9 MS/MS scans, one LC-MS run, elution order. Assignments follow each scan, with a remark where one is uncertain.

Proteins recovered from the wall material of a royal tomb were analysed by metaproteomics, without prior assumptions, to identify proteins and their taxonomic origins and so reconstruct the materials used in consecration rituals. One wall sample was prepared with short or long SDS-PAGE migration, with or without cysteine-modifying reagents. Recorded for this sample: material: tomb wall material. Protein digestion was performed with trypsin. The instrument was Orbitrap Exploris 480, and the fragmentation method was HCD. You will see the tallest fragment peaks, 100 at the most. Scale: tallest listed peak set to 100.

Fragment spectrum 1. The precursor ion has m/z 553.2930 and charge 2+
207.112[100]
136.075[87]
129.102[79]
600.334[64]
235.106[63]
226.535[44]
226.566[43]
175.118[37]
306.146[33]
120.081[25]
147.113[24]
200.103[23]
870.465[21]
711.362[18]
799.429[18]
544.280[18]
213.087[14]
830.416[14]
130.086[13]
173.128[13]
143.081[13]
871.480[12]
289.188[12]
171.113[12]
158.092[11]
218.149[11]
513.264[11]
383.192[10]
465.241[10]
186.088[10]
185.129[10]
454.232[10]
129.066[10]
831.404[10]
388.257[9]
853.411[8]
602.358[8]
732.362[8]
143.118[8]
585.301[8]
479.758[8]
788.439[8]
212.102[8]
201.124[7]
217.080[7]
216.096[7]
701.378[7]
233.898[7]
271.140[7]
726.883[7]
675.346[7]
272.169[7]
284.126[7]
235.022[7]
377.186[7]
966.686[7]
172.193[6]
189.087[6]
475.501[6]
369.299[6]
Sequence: AYAAQPDVAAK selected as M+1 90%
Cleavages seen: 8 of 10
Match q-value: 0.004
Assigned peaks: 129.102 y1-H2O; 130.086 y1-NH3; 136.075 Imm-Y; 143.081 internal-AA; 143.118 internal-VA-CO; 147.113 y1; 171.113 internal-VA; 200.103 internal-AQ; 201.124 y2-NH3; 207.112 a2; 213.087 internal-PD; 218.149 y2; 235.106 b2; 271.140 internal-AAQ; 289.188 y3; 306.146 b3; 377.186 b4; 383.192 internal-PDVA; 388.257 y4; 454.232 internal-PDVAA; 544.280 precursor-NH3++; 600.334 y6; 711.362 y7-NH3; 799.429 y8; 870.465 y9

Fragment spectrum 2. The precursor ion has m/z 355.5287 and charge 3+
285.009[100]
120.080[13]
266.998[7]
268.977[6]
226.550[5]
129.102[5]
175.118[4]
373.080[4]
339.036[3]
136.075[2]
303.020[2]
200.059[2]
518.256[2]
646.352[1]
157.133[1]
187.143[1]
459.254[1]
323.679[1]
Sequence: FGTLKDVER 90%
Cleavages seen: 4 of 8
Assigned peaks: 120.080 Imm-F; 175.118 y1; 323.679 y5++; 459.254 y8++; 518.256 y4; 646.352 y5

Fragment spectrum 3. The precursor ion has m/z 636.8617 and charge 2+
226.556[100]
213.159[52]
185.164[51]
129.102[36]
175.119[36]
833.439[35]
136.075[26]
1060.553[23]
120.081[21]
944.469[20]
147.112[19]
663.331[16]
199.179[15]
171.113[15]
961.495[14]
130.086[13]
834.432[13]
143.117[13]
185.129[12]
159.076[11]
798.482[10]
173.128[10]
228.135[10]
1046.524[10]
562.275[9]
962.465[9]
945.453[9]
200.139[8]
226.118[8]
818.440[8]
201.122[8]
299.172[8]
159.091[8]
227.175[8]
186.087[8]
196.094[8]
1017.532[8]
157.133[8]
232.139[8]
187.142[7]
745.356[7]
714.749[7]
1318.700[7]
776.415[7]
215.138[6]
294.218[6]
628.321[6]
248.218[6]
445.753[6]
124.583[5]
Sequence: VIVQGITGGE(+14.02)GTK 85%
Cleavages seen: 7 of 12
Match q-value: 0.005
Assigned peaks: 129.102 y1-H2O; 130.086 y1-NH3; 147.112 y1; 185.164 a2; 213.159 b2; 294.218 b3-H2O; 299.172 internal-QGI; 562.275 y6; 663.331 y7; 776.415 y8; 833.439 y9; 944.469 y10-NH3; 961.495 y10; 1060.553 y11

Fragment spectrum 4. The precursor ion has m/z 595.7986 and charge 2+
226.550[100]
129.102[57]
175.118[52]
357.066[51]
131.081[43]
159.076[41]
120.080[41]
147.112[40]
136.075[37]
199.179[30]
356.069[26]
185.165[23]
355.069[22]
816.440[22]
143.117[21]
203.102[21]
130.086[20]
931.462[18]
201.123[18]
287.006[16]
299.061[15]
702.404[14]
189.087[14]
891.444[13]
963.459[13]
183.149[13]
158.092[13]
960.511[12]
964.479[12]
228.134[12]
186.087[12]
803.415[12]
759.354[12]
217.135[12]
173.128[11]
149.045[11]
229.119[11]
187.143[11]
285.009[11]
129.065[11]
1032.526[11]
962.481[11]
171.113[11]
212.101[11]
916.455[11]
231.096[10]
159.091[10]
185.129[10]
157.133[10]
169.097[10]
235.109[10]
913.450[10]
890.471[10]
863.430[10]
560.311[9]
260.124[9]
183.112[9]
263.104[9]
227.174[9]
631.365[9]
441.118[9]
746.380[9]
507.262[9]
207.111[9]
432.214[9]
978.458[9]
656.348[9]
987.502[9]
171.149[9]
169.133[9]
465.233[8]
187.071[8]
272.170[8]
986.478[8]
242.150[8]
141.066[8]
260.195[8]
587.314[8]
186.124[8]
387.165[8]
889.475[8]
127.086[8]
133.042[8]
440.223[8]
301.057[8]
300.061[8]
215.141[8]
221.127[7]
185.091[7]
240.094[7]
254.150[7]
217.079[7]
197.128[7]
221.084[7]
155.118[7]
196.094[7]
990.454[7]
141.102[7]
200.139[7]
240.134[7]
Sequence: unidentified

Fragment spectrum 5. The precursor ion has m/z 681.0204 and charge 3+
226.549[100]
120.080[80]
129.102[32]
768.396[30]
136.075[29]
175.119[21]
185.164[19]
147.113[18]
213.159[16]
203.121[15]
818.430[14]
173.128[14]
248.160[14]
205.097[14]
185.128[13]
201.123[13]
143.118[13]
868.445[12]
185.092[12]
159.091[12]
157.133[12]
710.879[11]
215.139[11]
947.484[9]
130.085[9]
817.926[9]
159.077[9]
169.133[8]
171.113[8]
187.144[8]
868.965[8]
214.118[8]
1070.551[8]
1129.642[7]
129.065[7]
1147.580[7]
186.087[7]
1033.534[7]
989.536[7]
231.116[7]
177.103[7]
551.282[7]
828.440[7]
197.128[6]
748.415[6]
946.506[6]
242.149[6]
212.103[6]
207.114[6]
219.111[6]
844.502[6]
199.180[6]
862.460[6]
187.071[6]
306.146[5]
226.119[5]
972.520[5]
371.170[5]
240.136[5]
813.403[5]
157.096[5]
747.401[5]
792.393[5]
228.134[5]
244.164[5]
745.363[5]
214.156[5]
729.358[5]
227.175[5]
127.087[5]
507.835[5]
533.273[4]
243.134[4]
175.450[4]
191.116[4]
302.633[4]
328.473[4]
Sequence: FGTTVN(+0.98)GIRPGFIETAMTK 90%
Cleavages seen: 9 of 18
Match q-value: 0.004
Assigned peaks: 120.080 Imm-F; 129.102 y1-H2O; 130.085 y1-NH3; 147.113 y1; 177.103 a2; 205.097 b2; 248.160 y2; 306.146 b3; 533.273 y5-H2O; 551.282 y5; 710.879 y13++; 768.396 y14++; 817.926 y15++; 818.430 y15++ isotope; 868.445 y16++; 947.484 b9

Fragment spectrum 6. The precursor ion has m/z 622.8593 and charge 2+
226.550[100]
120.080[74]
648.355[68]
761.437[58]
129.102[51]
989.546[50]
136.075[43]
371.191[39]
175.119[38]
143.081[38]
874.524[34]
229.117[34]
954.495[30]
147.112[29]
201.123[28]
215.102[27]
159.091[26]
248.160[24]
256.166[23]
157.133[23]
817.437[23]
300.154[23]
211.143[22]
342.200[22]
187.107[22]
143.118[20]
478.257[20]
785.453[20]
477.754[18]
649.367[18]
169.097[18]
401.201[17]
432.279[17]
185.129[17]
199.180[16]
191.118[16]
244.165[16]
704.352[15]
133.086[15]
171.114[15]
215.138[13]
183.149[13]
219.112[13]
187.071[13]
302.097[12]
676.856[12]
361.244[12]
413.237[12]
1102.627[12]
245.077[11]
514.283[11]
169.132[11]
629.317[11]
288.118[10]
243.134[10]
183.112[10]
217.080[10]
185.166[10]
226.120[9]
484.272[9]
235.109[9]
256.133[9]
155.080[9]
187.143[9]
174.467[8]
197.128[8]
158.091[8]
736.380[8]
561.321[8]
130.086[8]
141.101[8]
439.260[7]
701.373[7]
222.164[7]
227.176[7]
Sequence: no peptide assigned

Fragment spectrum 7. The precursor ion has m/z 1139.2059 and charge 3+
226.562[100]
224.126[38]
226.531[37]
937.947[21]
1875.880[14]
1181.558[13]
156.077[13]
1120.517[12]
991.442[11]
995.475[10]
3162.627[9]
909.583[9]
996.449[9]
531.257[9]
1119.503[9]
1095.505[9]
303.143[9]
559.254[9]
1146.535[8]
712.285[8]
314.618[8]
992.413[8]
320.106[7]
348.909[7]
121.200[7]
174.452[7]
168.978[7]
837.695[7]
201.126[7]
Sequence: EVGAGYFDTIATTVDPNTSTAALKGSTEEGQFH selected as M+1 60%
Assigned peaks: 156.077 y1; 201.126 a2; 303.143 y2; 559.254 b6-H2O; 937.947 y18++; 995.475 y19++; 1095.505 y21++; 1119.503 y10; 1181.558 y23++

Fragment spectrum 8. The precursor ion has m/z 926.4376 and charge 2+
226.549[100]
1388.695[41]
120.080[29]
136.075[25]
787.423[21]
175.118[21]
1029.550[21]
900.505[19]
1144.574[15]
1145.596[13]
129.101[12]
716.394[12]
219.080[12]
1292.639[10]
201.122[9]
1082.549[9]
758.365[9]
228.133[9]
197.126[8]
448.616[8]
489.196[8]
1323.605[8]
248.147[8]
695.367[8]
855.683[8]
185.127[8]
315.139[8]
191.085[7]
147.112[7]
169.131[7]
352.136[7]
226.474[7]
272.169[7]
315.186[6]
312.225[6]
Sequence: MSMNPFDEIAVE(+14.02)EAVR 45% / MSMNPFDEIAVEE(+14.02)AVR 45%
The peaks do not settle the modification site.
Assigned peaks, assuming the first: 120.080 Imm-F; 175.118 y1; 191.085 a2; 219.080 b2; 489.196 internal-PFDE; 716.394 y6; 787.423 y7; 900.505 y8; 1029.550 y9; 1144.574 y10; 1388.695 y12

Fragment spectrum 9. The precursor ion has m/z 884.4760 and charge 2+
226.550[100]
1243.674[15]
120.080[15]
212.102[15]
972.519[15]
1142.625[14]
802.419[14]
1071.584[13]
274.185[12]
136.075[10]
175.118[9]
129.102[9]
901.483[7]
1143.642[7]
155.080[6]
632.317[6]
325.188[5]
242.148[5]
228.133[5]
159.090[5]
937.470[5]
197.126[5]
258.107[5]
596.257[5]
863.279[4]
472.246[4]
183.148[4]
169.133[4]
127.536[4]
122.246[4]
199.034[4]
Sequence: QAPN(+0.98)LTAVAVGLGWDVR 50% / Q(+0.98)APNLTAVAVGLGWDVR 35% / QAPNLTAVAVGLGWDVR selected as M+1 5%
Deamidation and a 13C precursor both add about 1 Da.
Assigned peaks, assuming the first: 159.090 Imm-W; 175.118 y1; 228.133 internal-AVG; 242.148 internal-AVA; 274.185 y2; 632.317 y5; 802.419 y7; 901.483 y8; 972.519 y9; 1071.584 y10; 1142.625 y11; 1243.674 y12